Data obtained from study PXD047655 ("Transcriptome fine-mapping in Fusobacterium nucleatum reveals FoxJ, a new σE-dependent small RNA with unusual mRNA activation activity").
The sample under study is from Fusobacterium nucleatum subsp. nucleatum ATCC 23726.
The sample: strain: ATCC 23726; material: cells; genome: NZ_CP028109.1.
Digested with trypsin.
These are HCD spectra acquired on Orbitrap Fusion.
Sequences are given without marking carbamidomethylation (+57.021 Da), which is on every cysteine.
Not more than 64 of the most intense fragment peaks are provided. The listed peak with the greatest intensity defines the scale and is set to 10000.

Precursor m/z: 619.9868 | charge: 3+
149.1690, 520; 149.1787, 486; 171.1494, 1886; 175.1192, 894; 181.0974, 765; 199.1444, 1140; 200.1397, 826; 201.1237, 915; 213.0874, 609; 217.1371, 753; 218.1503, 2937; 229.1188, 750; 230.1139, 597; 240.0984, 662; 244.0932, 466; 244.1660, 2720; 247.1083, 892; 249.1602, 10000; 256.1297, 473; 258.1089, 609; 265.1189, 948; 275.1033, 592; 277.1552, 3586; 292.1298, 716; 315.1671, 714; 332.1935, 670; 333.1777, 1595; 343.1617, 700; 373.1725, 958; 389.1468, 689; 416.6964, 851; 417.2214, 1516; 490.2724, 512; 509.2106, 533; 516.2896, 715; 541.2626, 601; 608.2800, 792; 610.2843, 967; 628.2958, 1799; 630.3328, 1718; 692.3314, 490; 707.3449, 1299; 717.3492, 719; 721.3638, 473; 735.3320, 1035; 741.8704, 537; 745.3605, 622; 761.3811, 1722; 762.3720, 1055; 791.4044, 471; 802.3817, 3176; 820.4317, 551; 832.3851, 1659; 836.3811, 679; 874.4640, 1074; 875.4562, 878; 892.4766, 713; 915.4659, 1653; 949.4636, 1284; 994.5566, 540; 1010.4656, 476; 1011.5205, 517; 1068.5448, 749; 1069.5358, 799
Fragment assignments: y2 218.1503, y3 332.1935, y7 761.3811, y8 874.4640, y9 1011.5205, y10 1068.5448, y13²⁺ 692.3314, y14²⁺ 741.8704, y15²⁺ 791.4044, b2 277.1552, y2-H2O 200.1397, y2-NH3 201.1237, y3-NH3 315.1671, a2 249.1602, internal-N[Deamidated]AG 244.0932, internal-NLD 343.1617
Best match: YIVVEN[Deamidated]AGHISNLDNAK, probability 0.90
Modifications: deamidation on N6 | Chemical formula: C81H128N22O28 | Precursor error: +6.3 ppm | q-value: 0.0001 | From protein: Hydrolase, alpha/beta domain protein (HMPREF0397_0973, D5RCN8) | Residues: 232-248 | Taxon: Fusobacterium nucleatum | Precursor neutral mass: 1856.939 Da | Stretches of unproven order: Y1-I2, E5-A7, S11-D14, A16-K17